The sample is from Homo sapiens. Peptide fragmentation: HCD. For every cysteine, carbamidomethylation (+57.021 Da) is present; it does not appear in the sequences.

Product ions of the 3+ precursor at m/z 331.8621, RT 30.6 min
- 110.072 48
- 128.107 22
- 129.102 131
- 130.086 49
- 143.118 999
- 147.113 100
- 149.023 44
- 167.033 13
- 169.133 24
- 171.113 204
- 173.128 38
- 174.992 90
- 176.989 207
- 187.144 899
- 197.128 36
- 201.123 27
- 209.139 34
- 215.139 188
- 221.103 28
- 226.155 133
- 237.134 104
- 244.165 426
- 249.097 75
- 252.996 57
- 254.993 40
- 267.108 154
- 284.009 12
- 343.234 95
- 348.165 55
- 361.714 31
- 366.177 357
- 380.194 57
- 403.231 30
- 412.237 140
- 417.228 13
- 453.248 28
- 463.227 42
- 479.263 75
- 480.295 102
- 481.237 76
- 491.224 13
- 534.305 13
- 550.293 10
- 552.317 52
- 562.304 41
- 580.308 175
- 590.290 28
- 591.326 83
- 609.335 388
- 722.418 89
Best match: AVTLEHVPK
Certainty: confident, 99%
Modifications: none
Chemical formula: C45H76N12O13
Error: -1.0 ppm
Precursor neutral mass: 992.564 Da
Residues whose order the peaks leave open: A1-V2
Annotation:
147.113,y(1)
244.165,y(2)
343.234,y(3)
480.295,y(4)
609.335,y(5)
722.418,y(6)
361.714,y(6) 2+
412.237,y(7) 2+
171.113,b(2)
129.102,y(1)-H2O
130.086,y(1)-NH3
226.155,y(2)-H2O
591.326,y(5)-H2O
403.231,y(7)-H2O 2+
143.118,a(2)
169.133,internal VP-CO
173.128,internal VT-CO
187.144,internal TL-CO
197.128,internal VP
201.123,internal VT
209.139,internal HV-CO
215.139,internal TL
237.134,internal HV
249.097,internal EH-H2O
267.108,internal EH
348.165,internal EHV-H2O
366.177,internal EHV
380.194,internal LEH
463.227,internal EHVP
479.263,internal LEHV
481.237,internal TLEH
110.072,H immonium